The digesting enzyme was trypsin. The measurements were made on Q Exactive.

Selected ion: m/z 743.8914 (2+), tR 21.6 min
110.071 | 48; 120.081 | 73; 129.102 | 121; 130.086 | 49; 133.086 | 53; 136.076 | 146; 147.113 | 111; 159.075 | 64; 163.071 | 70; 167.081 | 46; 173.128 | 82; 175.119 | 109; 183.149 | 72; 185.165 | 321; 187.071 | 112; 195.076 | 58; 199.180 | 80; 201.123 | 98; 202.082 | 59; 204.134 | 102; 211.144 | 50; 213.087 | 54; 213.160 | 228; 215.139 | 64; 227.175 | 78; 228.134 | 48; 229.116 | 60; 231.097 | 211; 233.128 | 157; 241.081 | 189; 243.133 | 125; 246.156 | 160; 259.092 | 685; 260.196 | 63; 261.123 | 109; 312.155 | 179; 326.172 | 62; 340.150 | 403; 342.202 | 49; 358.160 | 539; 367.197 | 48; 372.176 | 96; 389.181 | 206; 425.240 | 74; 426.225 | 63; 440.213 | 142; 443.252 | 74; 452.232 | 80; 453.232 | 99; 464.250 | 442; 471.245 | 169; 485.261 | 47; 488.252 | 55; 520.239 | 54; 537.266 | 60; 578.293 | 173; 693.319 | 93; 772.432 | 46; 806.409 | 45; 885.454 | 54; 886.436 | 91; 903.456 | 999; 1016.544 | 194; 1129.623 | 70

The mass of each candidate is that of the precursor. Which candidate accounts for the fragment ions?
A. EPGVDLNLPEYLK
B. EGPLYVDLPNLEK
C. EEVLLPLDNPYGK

It's C: EEVLLPLDNPYGK. Tally of matched b and y ions: 2 for A, 2 for B and 14 for C.

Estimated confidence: very high
Peaks accounted for: 129.102 y1-18, 130.086 y1-17, 136.076 immonium Y, 147.113 y1, 183.149 internal LP-28, 185.165 internal VL-28, 199.180 internal LL-28, 201.123 internal EV-28, 204.134 y2, 211.144 internal LP, 213.160 internal VL, 227.175 internal LL, 229.116 internal EV, 231.097 a2, 233.128 internal PY-28, 241.081 b2-18, 259.092 b2, 261.123 internal PY, 326.172 internal PLD, 340.150 b3-18, 342.202 internal EVL, 358.160 b3, 367.197 y3, 440.213 internal PLDN, 443.252 a4, 452.232 y8^2+, 453.232 b4-18, 464.250 y4, 471.245 b4, 537.266 internal PLDNP, 578.293 y5, 693.319 y6, 806.409 y7, 885.454 y8-18, 886.436 y8-17, 903.456 y8, 1016.544 y9, 1129.623 y10